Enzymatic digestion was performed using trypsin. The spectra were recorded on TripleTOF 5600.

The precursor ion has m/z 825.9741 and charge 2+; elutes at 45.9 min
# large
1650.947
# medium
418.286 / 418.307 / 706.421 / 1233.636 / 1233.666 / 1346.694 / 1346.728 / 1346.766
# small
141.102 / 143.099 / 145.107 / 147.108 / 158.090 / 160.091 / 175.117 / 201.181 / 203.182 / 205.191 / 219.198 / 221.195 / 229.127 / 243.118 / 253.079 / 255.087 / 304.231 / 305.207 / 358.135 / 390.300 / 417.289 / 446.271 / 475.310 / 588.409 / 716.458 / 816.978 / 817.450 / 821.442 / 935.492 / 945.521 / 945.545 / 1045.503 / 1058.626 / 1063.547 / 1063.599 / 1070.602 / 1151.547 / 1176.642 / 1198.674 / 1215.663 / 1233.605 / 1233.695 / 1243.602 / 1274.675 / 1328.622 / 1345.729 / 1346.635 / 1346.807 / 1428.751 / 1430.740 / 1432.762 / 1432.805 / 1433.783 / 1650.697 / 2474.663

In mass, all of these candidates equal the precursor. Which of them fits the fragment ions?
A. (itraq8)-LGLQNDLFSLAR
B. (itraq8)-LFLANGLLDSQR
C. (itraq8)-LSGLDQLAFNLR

The peptide is (itraq8)-LGLQNDLFSLAR (A). Match counts for b and y ions: 13 for A, 2 for B and 2 for C.

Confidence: 99%
Labelled peaks:
175.117 y1
446.271 y4
706.421 y6
821.442 y7
935.492 y8
1063.547 y9
1176.642 y10
1233.666 y11
475.310 b2
588.409 b3
716.458 b4
945.521 b6
1058.626 b7
158.090 y1-NH3
229.127 y2-NH3
1215.663 y11-H2O
390.300 a1
816.978 precursor-H2O^2
817.450 precursor-NH3^2
1650.947 precursor
358.135 int(QND)